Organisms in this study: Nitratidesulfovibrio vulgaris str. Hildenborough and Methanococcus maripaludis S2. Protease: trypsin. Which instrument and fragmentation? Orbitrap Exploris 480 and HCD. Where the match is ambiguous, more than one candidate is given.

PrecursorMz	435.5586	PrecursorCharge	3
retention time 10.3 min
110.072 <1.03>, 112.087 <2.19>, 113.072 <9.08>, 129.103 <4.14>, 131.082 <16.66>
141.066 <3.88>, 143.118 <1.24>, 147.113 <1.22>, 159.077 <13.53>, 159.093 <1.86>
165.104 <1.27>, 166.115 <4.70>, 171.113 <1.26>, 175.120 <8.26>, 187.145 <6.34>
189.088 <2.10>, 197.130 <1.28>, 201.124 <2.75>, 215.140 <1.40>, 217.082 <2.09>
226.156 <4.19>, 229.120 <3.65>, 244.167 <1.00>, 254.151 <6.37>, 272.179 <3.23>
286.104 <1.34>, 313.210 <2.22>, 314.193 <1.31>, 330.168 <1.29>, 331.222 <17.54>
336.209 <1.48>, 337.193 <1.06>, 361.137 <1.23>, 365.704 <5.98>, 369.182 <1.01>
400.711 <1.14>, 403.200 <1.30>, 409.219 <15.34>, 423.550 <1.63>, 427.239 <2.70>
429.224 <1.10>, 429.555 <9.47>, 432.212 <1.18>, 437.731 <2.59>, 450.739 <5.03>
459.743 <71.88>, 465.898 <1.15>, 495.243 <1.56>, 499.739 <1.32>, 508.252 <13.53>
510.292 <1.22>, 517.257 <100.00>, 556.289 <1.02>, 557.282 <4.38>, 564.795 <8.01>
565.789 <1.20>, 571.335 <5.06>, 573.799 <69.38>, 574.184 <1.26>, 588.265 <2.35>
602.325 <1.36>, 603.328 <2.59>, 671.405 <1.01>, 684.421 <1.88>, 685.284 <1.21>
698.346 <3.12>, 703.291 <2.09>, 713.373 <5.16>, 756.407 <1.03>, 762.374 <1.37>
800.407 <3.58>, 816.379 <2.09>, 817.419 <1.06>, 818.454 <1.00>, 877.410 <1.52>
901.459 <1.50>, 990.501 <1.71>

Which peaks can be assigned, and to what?
175.12 [y(1)], 331.22 [y(2)], 166.12 [y(2)²⁺], 337.19 [y(5)²⁺], 365.70 [y(6)²⁺], 409.22 [y(7)²⁺], 459.74 [y(8)²⁺], 517.26 [y(9)²⁺], 573.80 [y(10)²⁺], 159.08 [b(2)], 313.21 [y(2)-H2O], 314.19 [y(2)-NH3], 429.22 [y(3)-NH3], 557.28 [y(4)-NH3], 713.37 [y(6)-NH3], 800.41 [y(7)-NH3], 901.46 [y(8)-NH3], 450.74 [y(8)-H2O²⁺], 508.25 [y(9)-H2O²⁺], 564.80 [y(10)-H2O²⁺], 141.07 [b(2)-H2O], 254.15 [b(3)-H2O], 369.18 [b(4)-H2O], 131.08 [a(2)], 244.17 [a(3)], 429.56 [prec-H2O³⁺], 187.15 [internal-TL-CO], 189.09 [internal-TS], 197.13 [internal-TL-H2O], 201.12 [internal-LD-CO], 215.14 [internal-TL], 217.08 [internal-DT], 229.12 [internal-LD], 330.17 [internal-TLD], 361.14 [internal-DTSG], 112.09 [immonium R-NH3]

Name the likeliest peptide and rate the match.
GTLDTSGVQDRR - 99%

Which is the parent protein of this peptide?
Small ribosomal subunit protein uS12 (rpsL, Q72CI5, Nitratidesulfovibrio vulgaris), residues 100 to 111.

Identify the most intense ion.
The ion y(9)²⁺ accounts for m/z 517.257: the last 9 residues (DTSGVQDRR), charge 2+.

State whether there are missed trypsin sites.
Missed after R11; count 1.